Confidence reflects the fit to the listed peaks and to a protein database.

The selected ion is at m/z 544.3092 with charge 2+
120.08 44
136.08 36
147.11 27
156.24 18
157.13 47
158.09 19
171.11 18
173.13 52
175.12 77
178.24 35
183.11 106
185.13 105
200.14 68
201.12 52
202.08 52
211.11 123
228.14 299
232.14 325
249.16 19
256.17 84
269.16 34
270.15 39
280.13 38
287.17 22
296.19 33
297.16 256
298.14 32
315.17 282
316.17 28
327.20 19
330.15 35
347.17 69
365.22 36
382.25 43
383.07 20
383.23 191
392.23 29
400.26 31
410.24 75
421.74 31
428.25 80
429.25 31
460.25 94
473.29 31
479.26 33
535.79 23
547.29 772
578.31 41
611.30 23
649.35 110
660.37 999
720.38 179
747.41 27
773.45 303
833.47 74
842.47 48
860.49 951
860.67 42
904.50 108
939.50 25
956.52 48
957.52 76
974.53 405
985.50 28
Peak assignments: y1 +R 175.12, y2 +G 232.14, y3 +D 347.17, y4 +I 460.25, y5 +S 547.29, y6 +L 660.37, y7 +L 773.45, y8 +S 860.49, y9 +N 974.53, b2 +IN 228.14, b3 +S 315.17, b4 +L 428.25, y1-NH3 158.09, y3-NH3 330.15, y8-H2O 842.47, y8-H2O++ 421.74, y9-H2O 956.52, b2-NH3 211.11, b3-H2O 297.16, b3-NH3 298.14, b4-H2O 410.24, a2 200.14, a3 287.17, a4 400.26, internal SL-CO 173.13, internal SL-H2O 183.11, internal SL 201.12, internal NS 202.08
Top candidate: INSLLSIDGR
Posterior probability: 99%
Modifications: none
Elemental formula: C46H82N14O16
Observed mass: 1086.604 Da

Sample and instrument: Organism: Caenorhabditis elegans. Recorded for this sample: material: whole body; genotype: wild type; treatment: Escherichia coli OP50 (control); time: 12 h post L4 (young adult); medium: peptone-free medium plates. For digestion, trypsin was used. Tandem mass spectra were obtained on Orbitrap Fusion Lumos by means of HCD fragmentation.